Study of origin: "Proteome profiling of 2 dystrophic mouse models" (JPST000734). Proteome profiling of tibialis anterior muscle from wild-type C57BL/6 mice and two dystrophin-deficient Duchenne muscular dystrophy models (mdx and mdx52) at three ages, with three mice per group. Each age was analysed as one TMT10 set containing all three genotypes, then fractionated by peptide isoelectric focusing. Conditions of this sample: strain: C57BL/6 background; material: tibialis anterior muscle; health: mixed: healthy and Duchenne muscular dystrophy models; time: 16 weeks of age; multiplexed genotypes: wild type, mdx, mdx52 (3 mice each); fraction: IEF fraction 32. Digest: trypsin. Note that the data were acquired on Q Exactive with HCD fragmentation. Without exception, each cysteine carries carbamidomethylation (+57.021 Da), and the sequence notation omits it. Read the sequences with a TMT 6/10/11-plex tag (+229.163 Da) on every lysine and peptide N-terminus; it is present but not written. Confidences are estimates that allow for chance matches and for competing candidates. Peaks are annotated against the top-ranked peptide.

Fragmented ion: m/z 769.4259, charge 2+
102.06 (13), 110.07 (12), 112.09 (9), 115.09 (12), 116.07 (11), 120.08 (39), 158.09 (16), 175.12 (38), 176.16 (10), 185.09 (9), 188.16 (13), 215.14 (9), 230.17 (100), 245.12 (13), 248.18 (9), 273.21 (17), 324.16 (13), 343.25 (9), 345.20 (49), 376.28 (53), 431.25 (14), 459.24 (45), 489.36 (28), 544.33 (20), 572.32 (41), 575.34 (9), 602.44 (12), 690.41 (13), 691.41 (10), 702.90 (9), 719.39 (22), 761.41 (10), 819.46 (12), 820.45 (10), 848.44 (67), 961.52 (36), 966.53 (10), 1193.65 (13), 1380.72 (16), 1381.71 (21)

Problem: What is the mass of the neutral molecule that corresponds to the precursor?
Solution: (m/z − 1.00728) × 2 = 1536.837 Da.

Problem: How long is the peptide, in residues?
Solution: Number of residues: 11.

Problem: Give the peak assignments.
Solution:
  175.12 y1
  690.41 y6
  819.46 y7
  966.53 y8
  1193.65 y10
  345.20 b1
  459.24 b2
  572.32 b3
  719.39 b4
  848.44 b5
  961.52 b6
  158.09 y1-NH3
  245.12 y2-NH3
  431.25 a2
  544.33 a3
  820.45 a5
  215.14 IT internal
  102.06 imm(E)
  112.09 imm(R-NH3)
  120.08 imm(F)
  230.17 cleaved tag

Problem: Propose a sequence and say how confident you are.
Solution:
#1 DNLFEIITTSR: very strong, 99%

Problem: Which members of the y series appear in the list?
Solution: y1, y6, y7, y8 and y10.

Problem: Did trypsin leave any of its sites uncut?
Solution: Count: 0.

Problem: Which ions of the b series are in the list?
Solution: b1, b2, b3, b4, b5 and b6.

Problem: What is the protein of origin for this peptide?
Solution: Pleckstrin homology domain-containing family A member 2 (Plekha2, Q9ERS5), residues 264 to 274.